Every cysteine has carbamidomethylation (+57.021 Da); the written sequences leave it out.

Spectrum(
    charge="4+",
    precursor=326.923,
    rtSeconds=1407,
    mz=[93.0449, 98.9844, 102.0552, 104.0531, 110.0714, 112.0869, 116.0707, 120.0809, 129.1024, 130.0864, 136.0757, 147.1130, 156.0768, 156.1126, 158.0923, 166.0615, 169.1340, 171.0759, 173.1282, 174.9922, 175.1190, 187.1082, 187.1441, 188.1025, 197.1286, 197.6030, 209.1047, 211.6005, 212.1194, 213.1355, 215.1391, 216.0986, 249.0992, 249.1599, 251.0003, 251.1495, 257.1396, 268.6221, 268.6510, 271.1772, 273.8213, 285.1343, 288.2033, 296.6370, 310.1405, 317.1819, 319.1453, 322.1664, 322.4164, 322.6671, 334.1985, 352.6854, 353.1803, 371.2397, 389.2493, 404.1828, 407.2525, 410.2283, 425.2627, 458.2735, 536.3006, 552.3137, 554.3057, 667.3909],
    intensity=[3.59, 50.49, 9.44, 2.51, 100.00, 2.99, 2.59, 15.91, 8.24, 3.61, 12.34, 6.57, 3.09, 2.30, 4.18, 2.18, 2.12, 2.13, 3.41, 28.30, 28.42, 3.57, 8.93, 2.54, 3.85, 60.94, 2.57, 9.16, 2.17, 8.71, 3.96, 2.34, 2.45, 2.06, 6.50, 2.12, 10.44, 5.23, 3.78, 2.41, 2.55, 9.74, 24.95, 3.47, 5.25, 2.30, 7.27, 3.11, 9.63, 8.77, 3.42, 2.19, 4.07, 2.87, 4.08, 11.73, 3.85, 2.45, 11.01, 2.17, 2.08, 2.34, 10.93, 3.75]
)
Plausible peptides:
1. HFHNTLEHLR via the M+1 peak (0.90)
2. RLHEENTHLR (0.05)
The evidence is split between these peptides.
Modifications: none
Molecular formula: C58H86N20O15
Monoisotopic mass: 1302.6582 Da
Bonds covered: 8 of 9
Residues the ladder does not order: H1-F2
Assigned peaks, assuming the first: 110.07 immonium H; 175.12 y1; 288.20 y2; 120.08 immonium F; 404.18 b3-H2O; 425.26 y3; 554.31 y4; 257.14 a2; 285.13 b2; 322.42 prec-NH3⁴⁺; 102.06 immonium E; 211.60 b3²⁺; 187.14 int TL-CO; 322.67 prec-NH3⁴⁺ 13C; 213.14 y3²⁺; 319.15 b5²⁺; 310.14 b5-H2O²⁺; 268.62 b4²⁺; 158.09 y1-NH3; 215.14 int TL; 407.25 y3-H2O; 197.13 int TL-H2O; 268.65 y4-H2O²⁺; 667.39 y5; 334.20 y5²⁺; 322.17 prec-H2O⁴⁺; 112.09 immonium R-NH3; 188.10 int NT-CO; 271.18 y2-NH3; 216.10 int NT; 251.15 int HL

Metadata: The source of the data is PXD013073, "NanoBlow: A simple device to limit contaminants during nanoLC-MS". Sample: Mus musculus. Sample details: material: brain tryptic digest; dose: 100 ng peptide injected. Enzyme used for proteolysis: trypsin. The spectra come from Q Exactive, and fragmentation was by HCD.